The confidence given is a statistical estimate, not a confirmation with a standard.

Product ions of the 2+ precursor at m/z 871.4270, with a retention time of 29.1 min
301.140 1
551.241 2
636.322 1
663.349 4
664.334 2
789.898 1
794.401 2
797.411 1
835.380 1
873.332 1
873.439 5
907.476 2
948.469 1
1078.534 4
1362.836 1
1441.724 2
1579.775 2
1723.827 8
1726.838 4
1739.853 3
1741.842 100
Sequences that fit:
1. YHSYLGNIMPVYER 0.90
Mods: none | Theoretical neutral mass: 1740.8294 Da | Precursor mass error: +5.8 ppm | Intensity explained: 79%
Peaks accounted for: 1741.84 is p, 1078.53 is y9, 663.35 is y5, 794.40 is y6, 1441.72 is y12, 907.48 is y7, 948.47 is b8, 835.38 is b7, 789.90 is y13++

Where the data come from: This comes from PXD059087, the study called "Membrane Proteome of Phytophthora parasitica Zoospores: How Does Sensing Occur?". The sample comes from Phytophthora nicotianae. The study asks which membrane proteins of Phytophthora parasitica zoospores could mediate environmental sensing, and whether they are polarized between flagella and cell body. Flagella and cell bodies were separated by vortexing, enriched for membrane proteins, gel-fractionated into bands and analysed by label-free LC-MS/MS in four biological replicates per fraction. Experimental condition: material: zoospore flagella membrane fraction; time: zoospore stage; medium: V8 liquid medium, then 2% water agar for 7 days, zoospores released in water; extract: membrane-enriched (Mem-PER), SDS-PAGE gel band in-gel tryptic digest. Protease for the digest: trypsin. Instrument | timsTOF Pro.